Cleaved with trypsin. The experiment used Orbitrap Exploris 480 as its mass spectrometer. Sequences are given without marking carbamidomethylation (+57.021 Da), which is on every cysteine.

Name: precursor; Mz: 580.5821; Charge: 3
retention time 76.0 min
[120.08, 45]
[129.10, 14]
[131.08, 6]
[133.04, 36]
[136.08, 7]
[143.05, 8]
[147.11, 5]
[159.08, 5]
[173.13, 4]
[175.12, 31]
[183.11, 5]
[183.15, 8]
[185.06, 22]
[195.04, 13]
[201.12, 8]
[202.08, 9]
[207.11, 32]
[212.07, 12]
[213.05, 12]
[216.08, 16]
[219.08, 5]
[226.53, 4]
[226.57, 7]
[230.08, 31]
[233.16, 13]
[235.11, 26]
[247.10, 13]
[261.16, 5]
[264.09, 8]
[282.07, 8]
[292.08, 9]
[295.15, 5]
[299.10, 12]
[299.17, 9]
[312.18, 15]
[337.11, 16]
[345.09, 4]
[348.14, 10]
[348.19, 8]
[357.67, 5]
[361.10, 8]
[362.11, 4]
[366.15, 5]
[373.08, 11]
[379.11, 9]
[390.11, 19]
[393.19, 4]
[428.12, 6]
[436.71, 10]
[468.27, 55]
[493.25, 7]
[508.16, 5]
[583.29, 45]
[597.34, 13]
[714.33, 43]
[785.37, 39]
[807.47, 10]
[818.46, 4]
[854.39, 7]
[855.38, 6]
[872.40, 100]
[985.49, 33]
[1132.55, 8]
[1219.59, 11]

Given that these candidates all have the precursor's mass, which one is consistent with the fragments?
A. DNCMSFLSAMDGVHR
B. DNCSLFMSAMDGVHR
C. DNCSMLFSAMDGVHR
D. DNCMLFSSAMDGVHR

Answer: A
The number of matched b and y ions is 16 for A, 12 for B, 13 for C and 13 for D.

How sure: secure
Peak annotations:
y1+	175.12
y2+	312.18
y4+	468.27
y5+	583.29
y6+	714.33
y6++	357.67
y7+	785.37
y7++	393.19
y8+	872.40
y8++	436.71
y9+	985.49
y9++	493.25
y10+	1132.55
y11+	1219.59
b2+	230.08
b3+	390.11
y2-NH3+	295.15
y8-H2O+	854.39
y8-NH3+	855.38
b2-H2O+	212.07
b2-NH3+	213.05
b3-NH3+	373.08
a2+	202.08
a3+	362.11
internal SA-CO	131.08
internal SA	159.08
internal LS-CO	173.13
internal LS-H2O	183.11
internal LS	201.12
internal SF-CO	207.11
internal MS	219.08
internal FL-CO	233.16
internal SF	235.11
internal FL	261.16
internal CM	292.08
internal MSF-H2O	348.14
internal SFL	348.19
internal CMS-H2O	361.10
internal MSF	366.15
internal CMS	379.11
imm F	120.08
imm C(cam)	133.04